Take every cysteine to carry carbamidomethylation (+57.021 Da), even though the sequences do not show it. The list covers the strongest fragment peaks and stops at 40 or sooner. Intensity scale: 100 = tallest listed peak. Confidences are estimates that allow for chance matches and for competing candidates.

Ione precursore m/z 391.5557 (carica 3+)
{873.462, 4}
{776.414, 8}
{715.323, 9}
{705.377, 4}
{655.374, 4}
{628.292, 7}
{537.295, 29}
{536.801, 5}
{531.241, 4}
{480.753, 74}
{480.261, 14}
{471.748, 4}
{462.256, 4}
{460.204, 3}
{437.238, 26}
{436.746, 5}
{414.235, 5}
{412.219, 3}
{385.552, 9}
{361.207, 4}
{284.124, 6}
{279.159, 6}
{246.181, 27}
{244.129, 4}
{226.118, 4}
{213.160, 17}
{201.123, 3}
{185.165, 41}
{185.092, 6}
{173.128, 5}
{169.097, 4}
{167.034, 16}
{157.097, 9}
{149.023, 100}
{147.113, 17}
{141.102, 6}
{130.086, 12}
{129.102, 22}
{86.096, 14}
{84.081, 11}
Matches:
1) VLSPADKTN(deam)VK (99%)
Error: +0.4 ppm | Matched intensity: 69% | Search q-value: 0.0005 | Protein match: Hemoglobin subunit alpha (HBA1, P69905) | Organism: Homo sapiens | Neutral mass: 1171.645 Da | Order not shown by the fragments: D6-K7
Marked peaks:
- y9++, 480.753
- a2, 185.165
- y10++, 537.295
- y2, 246.181
- y8++, 437.238
- y1-H2O, 129.102
- b2, 213.160
- y1, 147.113
- imm(L/I), 86.096
- y1-NH3, 130.086
- imm(K-NH3), 84.081
- parent-H2O+++, 385.552
- int SP-CO, 157.097
- y7, 776.414
- int PADKTN(deam), 628.292
- int PAD, 284.124
- int PA-CO, 141.102
- int SP, 185.092
- int LS-CO, 173.128
- int PA, 169.097
- y6, 705.377
- int DK, 244.129
- y4, 462.256
- y8, 873.462
- y9-H2O++, 471.748
- y3, 361.207
- int LS, 201.123
- int PADK, 412.219
- int DKTN(deam), 460.204

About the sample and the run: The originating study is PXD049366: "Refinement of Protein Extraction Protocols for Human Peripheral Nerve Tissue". Material from Homo sapiens was analysed. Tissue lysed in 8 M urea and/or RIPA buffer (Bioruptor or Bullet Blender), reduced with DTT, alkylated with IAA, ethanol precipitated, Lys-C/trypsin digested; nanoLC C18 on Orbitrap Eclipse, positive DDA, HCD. The sample: material: sural nerve tissue, fresh frozen; extract: RIPA buffer then 8 M urea, Bullet Blender; dose: 600 µg tissue. Digestion protease: trypsin. The mass spectrometer used was Orbitrap Eclipse, with HCD as the fragmentation method.